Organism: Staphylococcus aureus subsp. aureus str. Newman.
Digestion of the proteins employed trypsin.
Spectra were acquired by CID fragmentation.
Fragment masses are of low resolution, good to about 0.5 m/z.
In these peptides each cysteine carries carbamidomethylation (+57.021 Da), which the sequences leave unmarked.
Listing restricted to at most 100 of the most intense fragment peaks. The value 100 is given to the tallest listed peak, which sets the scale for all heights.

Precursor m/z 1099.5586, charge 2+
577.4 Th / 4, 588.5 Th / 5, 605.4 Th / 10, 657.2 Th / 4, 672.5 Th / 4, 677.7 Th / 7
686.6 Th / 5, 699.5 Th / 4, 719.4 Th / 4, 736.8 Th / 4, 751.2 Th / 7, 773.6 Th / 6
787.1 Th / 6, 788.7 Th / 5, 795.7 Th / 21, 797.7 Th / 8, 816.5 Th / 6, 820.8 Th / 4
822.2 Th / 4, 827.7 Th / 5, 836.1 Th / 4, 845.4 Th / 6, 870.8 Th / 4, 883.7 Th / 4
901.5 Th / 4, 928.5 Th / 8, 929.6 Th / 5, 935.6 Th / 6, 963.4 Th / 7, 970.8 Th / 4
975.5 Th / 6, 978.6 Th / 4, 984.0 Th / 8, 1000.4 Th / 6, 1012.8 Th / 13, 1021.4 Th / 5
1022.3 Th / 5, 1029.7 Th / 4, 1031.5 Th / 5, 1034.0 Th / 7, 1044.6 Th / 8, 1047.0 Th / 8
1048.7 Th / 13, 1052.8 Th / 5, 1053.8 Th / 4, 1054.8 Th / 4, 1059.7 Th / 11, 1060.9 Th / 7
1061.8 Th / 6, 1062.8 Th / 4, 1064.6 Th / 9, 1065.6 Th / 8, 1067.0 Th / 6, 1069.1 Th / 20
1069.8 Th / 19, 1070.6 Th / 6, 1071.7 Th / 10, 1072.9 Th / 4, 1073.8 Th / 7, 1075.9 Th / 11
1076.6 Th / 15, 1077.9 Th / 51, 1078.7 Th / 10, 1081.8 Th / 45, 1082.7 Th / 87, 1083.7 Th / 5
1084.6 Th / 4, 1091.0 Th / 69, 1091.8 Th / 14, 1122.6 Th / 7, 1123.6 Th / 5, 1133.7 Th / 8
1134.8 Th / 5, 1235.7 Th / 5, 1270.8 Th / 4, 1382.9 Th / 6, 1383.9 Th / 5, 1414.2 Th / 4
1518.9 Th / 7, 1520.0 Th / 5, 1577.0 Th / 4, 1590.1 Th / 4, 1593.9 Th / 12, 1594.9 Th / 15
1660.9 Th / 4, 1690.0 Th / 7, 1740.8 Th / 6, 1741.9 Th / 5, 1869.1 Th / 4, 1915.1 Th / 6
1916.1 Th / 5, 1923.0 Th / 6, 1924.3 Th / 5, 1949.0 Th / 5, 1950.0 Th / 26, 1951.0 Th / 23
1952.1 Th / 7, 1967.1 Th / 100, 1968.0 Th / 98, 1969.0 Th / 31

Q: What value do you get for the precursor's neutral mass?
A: Using (m/z − 1.00728) × 2, the mass is 2197.103 Da.

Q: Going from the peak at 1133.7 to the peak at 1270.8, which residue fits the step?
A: Taking the difference yields 137.1, in agreement with histidine (H), residue mass 137.1.

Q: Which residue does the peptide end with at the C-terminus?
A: It is arginine (R).

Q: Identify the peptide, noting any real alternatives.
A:
1) RSTIFPNFIGHTFAVYDGR (0.99)

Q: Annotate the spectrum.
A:
| m/z | ion |
|---|---|
| 577.4 | a5 |
| 588.5 | b5-NH3 |
| 605.4 | b5 |
| 795.7 | b14²⁺ |
| 816.5 | b7 |
| 928.5 | y8 |
| 929.6 | y8 13C |
| 935.6 | a8 |
| 1012.8 | b18²⁺ or y18-H2O²⁺ |
| 1048.7 | a9 |
| 1059.7 | b9-NH3 |
| 1060.9 | b9-NH3 13C |
| 1065.6 | y9 |
| 1076.6 | b9 |
| 1091.0 | parent-H2O²⁺ |
| 1122.6 | y10 |
| 1123.6 | y10 13C |
| 1133.7 | b10 |
| 1134.8 | b10 13C |
| 1235.7 | y11 |
| 1270.8 | b11 |
| 1382.9 | y12 |
| 1383.9 | y12 13C |
| 1518.9 | b13 |
| 1520.0 | b13 13C |
| 1593.9 | y14 |
| 1594.9 | y14 13C |
| 1660.9 | a15 |
| 1740.8 | y15 |
| 1741.9 | y15 13C |
| 1949.0 | b17-H2O |
| 1950.0 | b17-NH3 |
| 1951.0 | b17-NH3 13C |
| 1967.1 | b17 |
| 1968.0 | b17 13C |

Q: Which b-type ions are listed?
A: b5, b7, b9, b10, b11, b13, b14 and b17.

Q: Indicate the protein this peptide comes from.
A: Small ribosomal subunit protein uS19 (rpsS, A6QJ88), residues 37 to 55.

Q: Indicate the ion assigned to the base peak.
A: m/z 1967.1: b17, the first 17 residues (RSTIFPNFIGHTFAVYD), charge 1+.